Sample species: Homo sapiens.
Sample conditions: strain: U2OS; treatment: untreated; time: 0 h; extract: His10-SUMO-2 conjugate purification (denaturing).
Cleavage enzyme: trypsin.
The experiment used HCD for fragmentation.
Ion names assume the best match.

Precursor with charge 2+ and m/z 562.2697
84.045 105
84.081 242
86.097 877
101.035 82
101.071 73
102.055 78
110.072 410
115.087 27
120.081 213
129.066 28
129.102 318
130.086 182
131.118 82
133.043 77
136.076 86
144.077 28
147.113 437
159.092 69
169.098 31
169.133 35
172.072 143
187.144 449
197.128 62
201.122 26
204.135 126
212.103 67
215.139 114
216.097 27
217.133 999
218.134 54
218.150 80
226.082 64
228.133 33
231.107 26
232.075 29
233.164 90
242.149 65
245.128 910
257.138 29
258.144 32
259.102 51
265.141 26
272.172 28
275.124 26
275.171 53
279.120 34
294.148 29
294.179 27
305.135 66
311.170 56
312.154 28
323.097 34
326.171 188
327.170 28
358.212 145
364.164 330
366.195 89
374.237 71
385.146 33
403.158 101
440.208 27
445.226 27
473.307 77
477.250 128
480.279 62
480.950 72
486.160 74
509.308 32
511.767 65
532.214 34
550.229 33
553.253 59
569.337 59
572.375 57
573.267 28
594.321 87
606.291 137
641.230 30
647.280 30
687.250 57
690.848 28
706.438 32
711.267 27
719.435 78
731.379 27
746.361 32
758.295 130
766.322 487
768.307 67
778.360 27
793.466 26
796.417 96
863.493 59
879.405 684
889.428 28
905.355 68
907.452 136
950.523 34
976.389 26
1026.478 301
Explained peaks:
  147.113 y1 +K
  204.135 y2 +G
  364.164 y3 +C(+57.02)
  477.250 y4 +I
  606.291 y5 +E
  766.322 y6 +C(+57.02)
  879.405 y7 +I
  440.208 y7++
  1026.478 y8 +F
  245.128 b2 +PF
  358.212 b3 +I
  647.280 b5 +C(+57.02)E
  129.102 y1-H2O
  130.086 y1-NH3
  217.133 a2
  550.229 FIC(+57.02)E internal
  84.045 imm E-H2O
  84.081 imm K-NH3
  86.097 imm L/I
  102.055 imm E
  120.081 imm F
  133.043 imm C(cam)
Proposed peptide: PFIC(+57.02)EIC(+57.02)GK
Match confidence: 99%
Mods: carbamidomethylation on C4 and carbamidomethylation on C7
Monoisotopic mass: 1122.5202 Da
Bond coverage: 8 of 8
From protein: Zinc finger protein 652 (ZNF652, Q9Y2D9)
Protein's organism: Homo sapiens
Observed mass: 1122.525 Da
Residues whose order the peaks leave open: none